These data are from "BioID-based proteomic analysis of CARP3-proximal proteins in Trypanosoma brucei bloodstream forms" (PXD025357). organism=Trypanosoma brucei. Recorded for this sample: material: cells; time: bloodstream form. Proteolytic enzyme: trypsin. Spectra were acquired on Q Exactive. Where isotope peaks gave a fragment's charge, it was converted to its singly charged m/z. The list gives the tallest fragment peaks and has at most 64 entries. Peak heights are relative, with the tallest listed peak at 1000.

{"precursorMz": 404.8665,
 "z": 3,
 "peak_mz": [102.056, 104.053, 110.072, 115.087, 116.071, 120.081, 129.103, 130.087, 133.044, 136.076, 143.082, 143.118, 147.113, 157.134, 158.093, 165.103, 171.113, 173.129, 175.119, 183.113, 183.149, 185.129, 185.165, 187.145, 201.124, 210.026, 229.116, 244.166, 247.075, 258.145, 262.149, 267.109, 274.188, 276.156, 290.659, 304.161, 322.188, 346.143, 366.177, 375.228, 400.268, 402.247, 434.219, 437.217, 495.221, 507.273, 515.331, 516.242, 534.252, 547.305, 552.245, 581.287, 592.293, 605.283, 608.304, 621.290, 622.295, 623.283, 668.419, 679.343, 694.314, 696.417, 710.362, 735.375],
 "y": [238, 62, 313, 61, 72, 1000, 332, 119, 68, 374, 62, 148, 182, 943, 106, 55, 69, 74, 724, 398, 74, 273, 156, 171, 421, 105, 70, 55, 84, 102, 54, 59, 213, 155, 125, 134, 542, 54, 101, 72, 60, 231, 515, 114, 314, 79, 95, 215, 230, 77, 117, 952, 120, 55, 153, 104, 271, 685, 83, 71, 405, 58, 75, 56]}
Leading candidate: DLHELAETER
P(correct): 99%
Calculated monoisotopic mass: 1211.5782 Da; Taxon: Trypanosoma brucei; Precursor neutral mass: 1211.578 Da; Residues whose order the peaks leave open: D1-L2, E7-T8
Interpreted peaks: 102.056 [imm. E], 110.072 [imm. H], 158.093 [y1-NH3], 175.119 [y1], 201.124 [a2], 229.116 [b2], 304.161 [y2], 366.177 [b3], 495.221 [b4], 516.242 [y4-H2O], 534.252 [y4], 605.283 [y5], 608.304 [b5], 679.343 [b6]